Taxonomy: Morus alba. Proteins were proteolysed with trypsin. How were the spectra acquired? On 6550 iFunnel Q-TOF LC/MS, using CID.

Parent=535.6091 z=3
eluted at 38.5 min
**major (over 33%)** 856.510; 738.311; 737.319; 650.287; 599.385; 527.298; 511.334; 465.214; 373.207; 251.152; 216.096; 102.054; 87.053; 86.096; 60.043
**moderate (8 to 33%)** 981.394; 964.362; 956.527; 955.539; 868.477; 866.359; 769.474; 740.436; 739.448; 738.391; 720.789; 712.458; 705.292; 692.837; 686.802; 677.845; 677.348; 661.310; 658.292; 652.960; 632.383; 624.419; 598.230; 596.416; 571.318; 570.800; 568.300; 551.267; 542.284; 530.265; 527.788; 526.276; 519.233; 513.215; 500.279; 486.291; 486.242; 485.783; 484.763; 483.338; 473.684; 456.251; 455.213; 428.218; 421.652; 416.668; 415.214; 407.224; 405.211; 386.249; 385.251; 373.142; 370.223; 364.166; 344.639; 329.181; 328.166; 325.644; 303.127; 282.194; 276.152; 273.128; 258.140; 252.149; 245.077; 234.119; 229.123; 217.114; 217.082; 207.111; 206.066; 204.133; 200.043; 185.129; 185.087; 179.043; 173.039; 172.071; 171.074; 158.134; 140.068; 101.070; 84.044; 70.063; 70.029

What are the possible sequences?
RGILAIDESNATC(cam)GK
Confidence: 0.99
Alternative assignments: n/a

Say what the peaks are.
- 60.043: immonium S
- 84.044: immonium E-H2O
- 86.096: immonium L/I
- 87.053: immonium N
- 102.054: immonium E
- 204.133: y2
- 325.644: y6++
- 364.166: y3
- 370.223: b7++
- 465.214: y4
- 483.338: a5
- 511.334: b5
- 519.233: y5-NH3
- 526.276: b10-H2O++
- 570.800: b11++
- 596.416: a6
- 624.419: b6
- 650.287: y6
- 692.837: b13-NH3++
- 737.319: y7
- 739.448: b7
- 866.359: y8
- 868.477: b8
- 955.539: b9
- 964.362: y9-NH3
- 981.394: y9